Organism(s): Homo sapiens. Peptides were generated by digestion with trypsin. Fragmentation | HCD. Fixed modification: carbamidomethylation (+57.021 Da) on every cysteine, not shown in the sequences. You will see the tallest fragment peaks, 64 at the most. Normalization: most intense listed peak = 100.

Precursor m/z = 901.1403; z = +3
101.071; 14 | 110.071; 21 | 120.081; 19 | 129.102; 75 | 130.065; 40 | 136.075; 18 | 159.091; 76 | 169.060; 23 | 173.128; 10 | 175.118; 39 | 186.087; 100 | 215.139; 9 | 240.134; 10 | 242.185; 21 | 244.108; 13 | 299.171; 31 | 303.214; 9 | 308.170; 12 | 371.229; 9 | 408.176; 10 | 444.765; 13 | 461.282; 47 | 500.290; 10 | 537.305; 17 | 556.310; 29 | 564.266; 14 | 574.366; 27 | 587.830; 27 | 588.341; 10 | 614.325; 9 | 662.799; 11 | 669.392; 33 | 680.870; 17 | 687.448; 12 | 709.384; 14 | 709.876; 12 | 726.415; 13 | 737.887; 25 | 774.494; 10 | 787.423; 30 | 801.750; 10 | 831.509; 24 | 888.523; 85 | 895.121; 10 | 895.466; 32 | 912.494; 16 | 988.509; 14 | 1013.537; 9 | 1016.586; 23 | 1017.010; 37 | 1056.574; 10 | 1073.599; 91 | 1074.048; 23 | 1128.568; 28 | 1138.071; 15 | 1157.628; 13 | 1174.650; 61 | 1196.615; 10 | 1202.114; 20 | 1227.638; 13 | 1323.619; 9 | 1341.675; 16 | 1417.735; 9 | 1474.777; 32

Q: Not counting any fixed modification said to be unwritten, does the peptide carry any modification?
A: No reportable modification.

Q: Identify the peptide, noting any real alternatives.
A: GQIKEIGWTDVGGWTGQGGSILGTKR - 99%

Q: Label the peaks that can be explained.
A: 101.071: imm(Q), 159.091: imm(W), 169.060: b2-NH3, 175.118: y1, 186.087: b2, 242.185: int. IK, 244.108: int. GW, 299.171: b3, 303.214: y2, 371.229: int. IKE, 444.765: y9++, 461.282: y4, 500.290: y10-NH3++, 537.305: y11++, 556.310: b5, 574.366: y5, 587.830: y12++, 614.325: b11++, 669.392: b6, 680.870: y13++, 687.448: y6, 709.384: y14++, 726.415: b7, 737.887: y15++, 787.423: y16++, 801.750: y23+++, 831.509: y8, 888.523: y9, 895.121: p-H2O+++, 895.466: y18++, 912.494: b8, 988.509: y19++, 1013.537: b9, 1016.586: y10, 1017.010: y20++, 1056.574: y11-NH3, 1073.599: y11, 1128.568: b10, 1138.071: y22++, 1157.628: y12-NH3, 1174.650: y12, 1202.114: y23++, 1227.638: b11, 1341.675: b13, 1417.735: y14, 1474.777: y15